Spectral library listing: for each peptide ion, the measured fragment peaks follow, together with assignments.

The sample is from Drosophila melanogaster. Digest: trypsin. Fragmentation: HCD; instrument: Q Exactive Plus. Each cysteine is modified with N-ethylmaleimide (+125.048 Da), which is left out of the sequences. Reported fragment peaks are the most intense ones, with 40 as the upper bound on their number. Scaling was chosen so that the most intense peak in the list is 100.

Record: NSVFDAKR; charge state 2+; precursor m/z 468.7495
735.42(33) = y6;
651.32(7);
636.35(100) = y5;
557.79(7);
489.28(25) = y4;
460.24(32) = p-17(2+);
459.74(16) = p-18(2+);
451.23(8);
445.19(16);
419.20(8);
416.72(9);
411.73(29) = y7(2+);
374.25(19) = y3;
368.21(25) = y6(2+);
318.68(12) = y5(2+);
301.15(33) = b3;
283.14(26) = b3-18;
255.15(8);
229.09(8);
228.13(10);
209.10(15);
202.08(49) = b2;
200.14(33) = internal AK;
184.07(9) = b2-18;
183.11(8);
175.12(24) = y1;
174.09(30) = a2;
159.11(8);
157.06(12);
147.11(8);
137.12(8);
136.08(9);
129.10(14);
120.08(14) = Imm-F;
110.07(23);
88.04(37) = Imm-D;
87.06(27) = a1;
86.10(35);
84.08(8) = Imm-K-17;
72.08(69) = Imm-V
Chance of being right: 99%

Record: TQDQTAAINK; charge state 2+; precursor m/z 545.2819
951.45(16);
860.45(100) = y8;
844.38(37);
822.41(24);
780.38(16);
617.36(26) = y6;
537.77(21);
537.28(24);
523.22(12);
516.32(17) = y5;
514.74(13);
445.28(20) = y4;
374.24(16) = y3;
366.22(13);
345.14(25) = b3;
326.11(28);
267.11(21);
261.16(35) = y2;
249.09(14);
231.10(16);
230.11(87) = b2;
214.05(30);
212.10(16) = b2-18;
201.12(12);
195.08(26);
185.13(19);
185.09(12);
175.12(49);
157.10(13);
155.13(12);
147.11(19) = y1;
137.12(20);
129.10(36) = y1-18;
119.08(71);
110.07(58);
101.07(14) = Imm-Q;
90.10(18);
86.10(27) = Imm-L/I;
84.08(17) = Imm-K-17;
84.05(26) = Imm-Q-17
Chance of being right: 99%

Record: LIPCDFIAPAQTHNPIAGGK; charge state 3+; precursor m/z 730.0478
1261.67(12) = y13;
1239.54(6);
1190.63(27) = y12;
1168.60(6);
1069.53(19);
1027.46(6);
990.57(7);
981.48(23) = y18(2+);
932.96(14) = y17(2+);
894.52(11);
888.46(17);
841.39(11);
818.93(14) = y16(2+);
793.43(6) = y8;
772.33(13) = internal PCDFIA;
761.41(9) = y15(2+);
724.99(9);
701.30(9) = internal PCDFI;
687.88(13) = y14(2+);
656.37(6) = y7;
654.66(100) = y18(3+);
648.99(7);
644.89(18);
631.34(24) = y13(2+);
620.28(9);
595.82(23) = y12(2+);
588.21(15) = internal PCDF;
542.33(10) = y6;
522.27(6);
441.14(16) = internal PCD;
393.25(7);
332.19(7) = y4;
326.12(14) = internal PC;
298.12(11) = internal PC-28;
294.18(11);
261.16(7) = y3;
227.18(9) = b2;
211.14(6) = internal IP;
199.18(32) = a2;
183.15(7) = internal IP-28
Chance of being right: 99%